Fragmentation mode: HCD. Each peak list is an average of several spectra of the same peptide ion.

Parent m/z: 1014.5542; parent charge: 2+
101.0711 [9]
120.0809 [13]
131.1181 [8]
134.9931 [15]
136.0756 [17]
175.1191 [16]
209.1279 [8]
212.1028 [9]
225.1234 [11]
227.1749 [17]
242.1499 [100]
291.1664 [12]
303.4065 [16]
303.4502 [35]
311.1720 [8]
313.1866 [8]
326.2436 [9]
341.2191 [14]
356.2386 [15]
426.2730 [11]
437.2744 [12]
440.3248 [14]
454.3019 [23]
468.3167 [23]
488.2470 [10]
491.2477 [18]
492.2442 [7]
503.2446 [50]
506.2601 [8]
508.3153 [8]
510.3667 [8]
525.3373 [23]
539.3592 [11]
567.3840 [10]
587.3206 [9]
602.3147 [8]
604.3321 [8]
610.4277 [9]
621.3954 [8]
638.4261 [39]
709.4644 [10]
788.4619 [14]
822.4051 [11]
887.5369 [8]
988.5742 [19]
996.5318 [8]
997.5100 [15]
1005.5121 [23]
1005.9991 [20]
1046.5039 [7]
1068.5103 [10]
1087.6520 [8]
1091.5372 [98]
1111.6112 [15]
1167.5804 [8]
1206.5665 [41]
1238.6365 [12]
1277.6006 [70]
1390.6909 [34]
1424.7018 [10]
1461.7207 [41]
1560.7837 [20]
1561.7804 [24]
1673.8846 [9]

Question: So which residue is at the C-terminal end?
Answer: Lysine (K).

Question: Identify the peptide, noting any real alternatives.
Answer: LQLIVAIADPTAW(diox)IAEGSK
ID confidence: 99%

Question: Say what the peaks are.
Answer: y3 291.1664, y5 491.2477, y6 604.3321, y7 822.4051, y10 1091.5372, y11 1206.5665, y12 1277.6006, y13 1390.6909, y14 1461.7207, y15 1560.7837, y16 1673.8846, b2 242.1499, b4 468.3167, b5 567.3840, b6 638.4261, b2-17 225.1234, b6-17 621.3954, a4 440.3248, a6 610.4277, internal LI 227.1749, internal LIV 326.2436, internal QLIV 454.3019, Imm-Q 101.0711, y5+i 492.2442, y15+i 1561.7804